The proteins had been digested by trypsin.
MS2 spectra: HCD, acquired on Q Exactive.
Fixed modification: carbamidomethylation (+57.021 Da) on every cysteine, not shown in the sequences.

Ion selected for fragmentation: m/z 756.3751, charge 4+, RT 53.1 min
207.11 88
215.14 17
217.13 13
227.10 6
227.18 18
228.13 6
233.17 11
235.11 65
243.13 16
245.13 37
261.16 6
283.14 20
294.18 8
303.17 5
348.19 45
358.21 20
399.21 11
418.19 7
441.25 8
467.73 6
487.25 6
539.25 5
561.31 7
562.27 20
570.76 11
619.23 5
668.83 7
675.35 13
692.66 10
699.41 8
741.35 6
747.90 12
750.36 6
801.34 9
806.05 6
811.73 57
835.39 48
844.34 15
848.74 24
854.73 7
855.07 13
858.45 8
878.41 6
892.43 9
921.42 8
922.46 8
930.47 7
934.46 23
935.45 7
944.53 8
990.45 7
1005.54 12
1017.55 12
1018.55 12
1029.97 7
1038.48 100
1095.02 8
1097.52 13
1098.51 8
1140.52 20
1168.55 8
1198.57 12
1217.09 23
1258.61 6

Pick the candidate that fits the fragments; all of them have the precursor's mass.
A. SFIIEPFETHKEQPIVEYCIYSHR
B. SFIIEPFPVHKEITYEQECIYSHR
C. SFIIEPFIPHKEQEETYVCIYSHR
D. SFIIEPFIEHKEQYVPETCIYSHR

Choose C, SFIIEPFIPHKEQEETYVCIYSHR. In terms of matched b and y ions, the counts are 13 for A, 13 for B, 20 for C and 15 for D.

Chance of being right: 0.99
Fragment matches: 1038.48: y16^2, 207.11: a2, 235.11: b2, 811.73: y19^3, 835.39: y6, 348.19: b3, 245.13: int PF, 1217.09: y19^2, 934.46: y7, 562.27: y4, 358.21: int PFI, 227.18: int II, 215.14: int IE-CO, 243.13: int IE, 1097.52: y8, 217.13: int PF-CO, 675.35: y5, 855.07: y20^3 M+1, 1198.57: y9, 399.21: y3, 692.66: y16^3, 892.43: y21^3, 1095.02: y17^2, 921.42: y14^2, 1168.55: y18^2, 1029.97: y16-NH3^2, 854.73: y20^3, 418.19: y6^2, 467.73: y7^2, 227.10: int EP, 487.25: int IEPF